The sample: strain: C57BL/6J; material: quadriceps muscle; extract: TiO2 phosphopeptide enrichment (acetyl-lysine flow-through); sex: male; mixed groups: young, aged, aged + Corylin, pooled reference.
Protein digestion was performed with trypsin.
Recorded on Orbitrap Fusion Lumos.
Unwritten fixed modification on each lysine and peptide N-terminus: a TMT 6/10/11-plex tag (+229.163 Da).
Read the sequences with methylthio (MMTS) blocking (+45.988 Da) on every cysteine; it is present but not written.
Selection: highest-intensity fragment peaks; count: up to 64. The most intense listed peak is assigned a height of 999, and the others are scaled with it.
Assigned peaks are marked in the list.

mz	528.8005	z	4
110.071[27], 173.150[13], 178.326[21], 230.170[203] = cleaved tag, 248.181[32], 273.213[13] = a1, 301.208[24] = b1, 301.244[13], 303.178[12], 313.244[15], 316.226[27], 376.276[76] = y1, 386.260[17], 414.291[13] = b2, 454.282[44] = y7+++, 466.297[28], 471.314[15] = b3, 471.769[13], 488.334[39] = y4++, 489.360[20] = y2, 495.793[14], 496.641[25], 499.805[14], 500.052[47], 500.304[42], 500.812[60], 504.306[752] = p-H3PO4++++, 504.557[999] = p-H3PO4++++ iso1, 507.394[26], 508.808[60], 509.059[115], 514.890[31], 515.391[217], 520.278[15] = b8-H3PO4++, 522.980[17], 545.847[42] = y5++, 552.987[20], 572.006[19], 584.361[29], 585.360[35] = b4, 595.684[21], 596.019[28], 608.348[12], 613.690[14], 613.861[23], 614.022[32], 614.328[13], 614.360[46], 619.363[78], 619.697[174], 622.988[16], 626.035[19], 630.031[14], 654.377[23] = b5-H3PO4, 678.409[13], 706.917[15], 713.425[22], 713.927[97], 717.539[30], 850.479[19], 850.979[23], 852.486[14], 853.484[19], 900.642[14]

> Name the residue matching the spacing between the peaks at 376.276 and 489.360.
The spacing comes out at 113.084. That corresponds to leucine or isoleucine (L/I), residue mass 113.084.

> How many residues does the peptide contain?
12 residues long.

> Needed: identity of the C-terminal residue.
Residue: lysine (K).

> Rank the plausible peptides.
ALGNS[Phospho]NRDKEIK (very high, 99%)